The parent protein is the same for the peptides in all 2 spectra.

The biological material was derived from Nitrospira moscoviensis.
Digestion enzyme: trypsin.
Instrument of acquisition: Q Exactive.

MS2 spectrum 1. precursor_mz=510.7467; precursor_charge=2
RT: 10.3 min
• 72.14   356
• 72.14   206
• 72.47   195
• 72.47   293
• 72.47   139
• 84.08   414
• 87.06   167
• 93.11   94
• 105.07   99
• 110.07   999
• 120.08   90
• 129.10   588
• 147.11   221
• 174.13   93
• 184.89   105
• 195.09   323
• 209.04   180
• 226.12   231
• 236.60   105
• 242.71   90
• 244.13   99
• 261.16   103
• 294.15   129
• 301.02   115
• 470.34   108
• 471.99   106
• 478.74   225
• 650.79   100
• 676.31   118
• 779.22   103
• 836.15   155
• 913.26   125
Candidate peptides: {"HGVM(ox)FTANK": 0.99}
Peak assignments:
  84.08 imm K-NH3
  87.06 imm N
  110.07 imm H
  120.08 imm F
  129.10 y1-H2O
  147.11 y1
  195.09 b2
  244.13 y2-NH3
  261.16 y2
  294.15 b3

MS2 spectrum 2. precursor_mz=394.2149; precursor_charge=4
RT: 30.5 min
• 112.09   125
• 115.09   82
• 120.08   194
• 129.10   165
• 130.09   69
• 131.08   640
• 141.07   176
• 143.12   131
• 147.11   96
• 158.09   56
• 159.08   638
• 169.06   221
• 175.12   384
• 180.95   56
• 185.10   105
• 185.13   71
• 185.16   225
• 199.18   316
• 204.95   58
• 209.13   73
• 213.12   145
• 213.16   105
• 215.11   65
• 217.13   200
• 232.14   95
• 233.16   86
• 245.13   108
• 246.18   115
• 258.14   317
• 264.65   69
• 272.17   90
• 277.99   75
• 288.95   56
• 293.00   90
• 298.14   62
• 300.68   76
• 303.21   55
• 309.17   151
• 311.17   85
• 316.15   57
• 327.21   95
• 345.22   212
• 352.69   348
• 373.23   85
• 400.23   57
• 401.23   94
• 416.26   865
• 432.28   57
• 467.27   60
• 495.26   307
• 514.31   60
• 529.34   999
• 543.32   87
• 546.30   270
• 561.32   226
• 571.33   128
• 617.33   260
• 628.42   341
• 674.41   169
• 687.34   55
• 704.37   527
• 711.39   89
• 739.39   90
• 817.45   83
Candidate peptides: {"EGGLRPFISAENKR": 0.99}
Peak assignments:
  112.09 imm R-NH3
  120.08 imm F
  158.09 y1-NH3
  159.08 a2
  169.06 b2-H2O
  175.12 y1
  209.13 y3²⁺
  264.65 y4-H2O²⁺
  303.21 y2
  309.17 y5²⁺
  327.21 int GLR
  352.69 y6²⁺
  400.23 y3-NH3
  401.23 int RPF
  495.26 b5-H2O
  514.31 int LRPF
  546.30 y4
  617.33 y5
  687.34 y6-NH3
  704.37 y6
  739.39 b7-H2O
  817.45 y7
Another precursor seems to contribute: SAVLALGR/2 at m/z 393.74, with y2 232.14, b3 258.14, y3 345.22, y4 416.26, y5 529.34

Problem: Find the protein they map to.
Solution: Putative octaheme cytochrome c (NITMOv2_1281, A0A0K2GA08).

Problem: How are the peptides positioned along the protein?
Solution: EGGLRPFISAENKR (54-67), HGVMFTANK (249-257).

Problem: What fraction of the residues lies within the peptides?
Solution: They account for 23 of the protein's 474 residues (5%).